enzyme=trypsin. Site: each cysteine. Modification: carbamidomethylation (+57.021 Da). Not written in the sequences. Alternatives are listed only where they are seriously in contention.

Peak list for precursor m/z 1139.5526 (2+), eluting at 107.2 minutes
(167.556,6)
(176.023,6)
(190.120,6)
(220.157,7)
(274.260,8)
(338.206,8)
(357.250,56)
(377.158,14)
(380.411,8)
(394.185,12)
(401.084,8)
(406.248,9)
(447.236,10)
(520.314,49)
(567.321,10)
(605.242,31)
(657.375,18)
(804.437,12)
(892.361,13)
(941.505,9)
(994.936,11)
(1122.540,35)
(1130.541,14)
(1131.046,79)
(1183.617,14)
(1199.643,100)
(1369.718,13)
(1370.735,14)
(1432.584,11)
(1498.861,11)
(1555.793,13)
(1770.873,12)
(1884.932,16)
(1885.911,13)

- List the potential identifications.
  QQHNNTGESVELHFHYPIK
Estimated probability: 0.99

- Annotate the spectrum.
  y3 357.250, b3-NH3 377.158, b3 394.185, y4 520.314, b5-NH3 605.242, y5 657.375, y6 804.437, b8-NH3 892.361, y7 941.505, precursor-H2O++ 1130.541, precursor-NH3++ 1131.046, y9 1183.617, y11 1369.718, y13 1555.793, y15 1770.873, y16 1884.932

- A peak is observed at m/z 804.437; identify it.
  m/z 804.437 is labelled y6, which refers to the last 6 residues (FHYPIK), charge 1+.

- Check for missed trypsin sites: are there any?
  Zero.

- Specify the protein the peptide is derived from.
  Neuraminyllactose-binding hemagglutinin (hpaA2, A0AAE7P832, Helicobacter pylori), residues 31 to 49; the same sequence is also encoded elsewhere (other genes: 5).